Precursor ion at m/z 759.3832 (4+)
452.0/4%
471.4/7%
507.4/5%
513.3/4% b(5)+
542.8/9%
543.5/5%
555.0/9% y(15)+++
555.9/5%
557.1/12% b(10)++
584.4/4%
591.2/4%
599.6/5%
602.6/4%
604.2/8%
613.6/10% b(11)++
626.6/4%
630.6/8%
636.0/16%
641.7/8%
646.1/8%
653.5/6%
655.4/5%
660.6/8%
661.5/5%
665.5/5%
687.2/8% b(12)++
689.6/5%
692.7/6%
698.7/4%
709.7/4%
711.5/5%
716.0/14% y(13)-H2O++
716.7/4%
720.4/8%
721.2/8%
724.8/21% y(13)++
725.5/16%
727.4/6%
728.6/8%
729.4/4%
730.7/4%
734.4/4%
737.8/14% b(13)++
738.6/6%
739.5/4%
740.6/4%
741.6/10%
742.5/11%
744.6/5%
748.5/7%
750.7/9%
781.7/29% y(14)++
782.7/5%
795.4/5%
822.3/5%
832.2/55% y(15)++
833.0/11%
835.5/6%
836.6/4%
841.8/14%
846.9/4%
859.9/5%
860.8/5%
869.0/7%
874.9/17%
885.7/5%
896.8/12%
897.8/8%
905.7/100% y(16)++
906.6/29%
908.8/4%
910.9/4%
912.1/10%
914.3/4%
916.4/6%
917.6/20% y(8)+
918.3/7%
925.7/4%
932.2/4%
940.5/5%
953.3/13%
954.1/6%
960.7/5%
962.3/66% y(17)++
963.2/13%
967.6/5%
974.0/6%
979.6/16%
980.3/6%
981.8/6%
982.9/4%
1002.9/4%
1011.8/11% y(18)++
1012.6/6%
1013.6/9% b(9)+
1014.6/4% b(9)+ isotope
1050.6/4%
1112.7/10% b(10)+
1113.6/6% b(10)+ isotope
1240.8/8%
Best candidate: VGQEVEKDQVLFTLEDAESEELEAAKK
Match probability: 99%
Protein match: Multidrug efflux pump subunit AcrA (Membrane-fusion protein) (SAMN02745229_00488, A0A1M5T5S8) | Residues: 203-229 | Species: Butyrivibrio fibrisolvens | Order taken from the database: V1-V5, E6-Q9, E15-S19, E20-K27

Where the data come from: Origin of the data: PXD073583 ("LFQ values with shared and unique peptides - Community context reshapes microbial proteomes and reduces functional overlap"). The peptides come from proteins digested with trypsin. Ions fragmented via CID. Fragments were measured at unit resolution, so match them within 0.5 m/z.